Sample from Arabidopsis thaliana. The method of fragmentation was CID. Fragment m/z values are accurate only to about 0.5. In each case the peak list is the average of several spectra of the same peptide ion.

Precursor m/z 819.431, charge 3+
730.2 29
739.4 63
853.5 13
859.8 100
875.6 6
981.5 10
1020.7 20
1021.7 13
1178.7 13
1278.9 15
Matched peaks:
739.4,y6
1178.7,y10
1020.7,b6
1278.9,b8
859.8,b12++
730.2,b10-H2O++
1021.7,b6 iso1
Proposed sequence: (+304.21)-VLNIFEEETPQIFSLC(+57.02)GR
Match confidence: uncertain, 60%
Alternative assignments: something unlisted (uncertain, 40%)